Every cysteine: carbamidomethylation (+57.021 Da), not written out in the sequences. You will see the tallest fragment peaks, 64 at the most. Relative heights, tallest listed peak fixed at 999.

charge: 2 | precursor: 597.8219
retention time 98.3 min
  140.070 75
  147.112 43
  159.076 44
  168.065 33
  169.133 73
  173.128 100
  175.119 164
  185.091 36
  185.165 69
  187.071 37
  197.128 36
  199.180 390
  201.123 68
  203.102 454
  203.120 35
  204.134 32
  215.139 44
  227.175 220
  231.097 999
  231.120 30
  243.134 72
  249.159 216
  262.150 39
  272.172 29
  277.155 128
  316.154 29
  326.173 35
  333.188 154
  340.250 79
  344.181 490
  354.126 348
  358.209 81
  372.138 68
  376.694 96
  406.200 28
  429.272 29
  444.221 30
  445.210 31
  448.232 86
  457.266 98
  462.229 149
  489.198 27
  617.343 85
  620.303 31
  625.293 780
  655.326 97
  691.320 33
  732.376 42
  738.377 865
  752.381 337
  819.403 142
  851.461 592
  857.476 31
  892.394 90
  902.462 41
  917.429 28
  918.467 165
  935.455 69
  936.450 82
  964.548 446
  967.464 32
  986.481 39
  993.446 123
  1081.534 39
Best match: TELLLYEASR (prob. 99%)
Monoisotopic mass: 1193.6292 Da
Error: +0.0 ppm
Backbone bonds with an ion: 8 of 9
Protein: Thymidylate kinase (tmk, Q6MP28)
Ions assigned:
| m/z | ion |
|---|---|
| 159.076 | internal-AS |
| 175.119 | y1 |
| 199.180 | internal-LL-CO |
| 203.102 | a2 |
| 215.139 | internal-EL-CO |
| 227.175 | internal-LL |
| 231.097 | b2 |
| 243.134 | internal-EL |
| 249.159 | internal-LY-CO |
| 262.150 | y2 |
| 277.155 | internal-LY |
| 326.173 | b3-H2O |
| 333.188 | y3 |
| 344.181 | b3 |
| 406.200 | internal-LYE |
| 429.272 | a4 |
| 444.221 | y4-H2O |
| 457.266 | b4 |
| 462.229 | y4 |
| 625.293 | y5 |
| 738.377 | y6 |
| 851.461 | y7 |
| 964.548 | y8 |

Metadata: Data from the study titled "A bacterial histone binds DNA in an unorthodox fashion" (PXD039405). Conditions of this sample: organism: Bdellovibrio bacteriovorus; material: cells; extract: whole cell extract; method: Q Exactive, HCD, 120 min gradient. The proteins had been digested by trypsin. Fragmentation mode: HCD.